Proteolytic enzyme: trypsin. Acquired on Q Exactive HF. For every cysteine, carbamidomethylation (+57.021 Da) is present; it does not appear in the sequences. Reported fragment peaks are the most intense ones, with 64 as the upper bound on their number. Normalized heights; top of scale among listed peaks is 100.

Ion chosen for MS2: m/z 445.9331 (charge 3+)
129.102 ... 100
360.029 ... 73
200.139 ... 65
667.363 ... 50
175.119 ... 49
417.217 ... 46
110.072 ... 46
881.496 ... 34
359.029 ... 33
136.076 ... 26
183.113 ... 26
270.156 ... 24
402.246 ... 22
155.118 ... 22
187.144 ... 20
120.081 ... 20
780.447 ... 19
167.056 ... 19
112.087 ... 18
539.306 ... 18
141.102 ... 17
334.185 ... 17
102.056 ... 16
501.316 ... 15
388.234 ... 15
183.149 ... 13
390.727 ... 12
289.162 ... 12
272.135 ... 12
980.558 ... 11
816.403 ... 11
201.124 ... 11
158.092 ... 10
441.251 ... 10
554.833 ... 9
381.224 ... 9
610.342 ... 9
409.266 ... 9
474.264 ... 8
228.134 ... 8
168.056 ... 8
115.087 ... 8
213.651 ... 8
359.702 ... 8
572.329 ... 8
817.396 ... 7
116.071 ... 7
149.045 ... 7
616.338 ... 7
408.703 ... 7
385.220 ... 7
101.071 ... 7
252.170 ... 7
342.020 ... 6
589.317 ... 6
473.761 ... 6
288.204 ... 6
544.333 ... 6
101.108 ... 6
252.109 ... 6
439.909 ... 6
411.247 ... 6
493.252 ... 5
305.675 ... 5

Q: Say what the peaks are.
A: 175.12 is y1 | 288.20 is y2 | 402.25 is y3 | 539.31 is y4 | 270.16 is y4^2 | 610.34 is y5 | 305.68 is y5^2 | 667.36 is y6 | 334.19 is y6^2 | 780.45 is y7 | 390.73 is y7^2 | 881.50 is y8 | 441.25 is y8^2 | 980.56 is y9 | 554.83 is y10^2 | 228.13 is b2 | 158.09 is y1-17 | 385.22 is y3-17 | 572.33 is b11-18^2 | 200.14 is a2 | 101.11 is K immonium | 110.07 is H immonium | 112.09 is R-17 immonium

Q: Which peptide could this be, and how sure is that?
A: NIKVTLGAHNIR, 0.99

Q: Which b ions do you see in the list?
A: b2.

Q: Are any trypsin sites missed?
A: 1 missed: after K3.

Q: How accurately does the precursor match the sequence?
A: Theory gives m/z 445.9334; the error is then -0.6 ppm.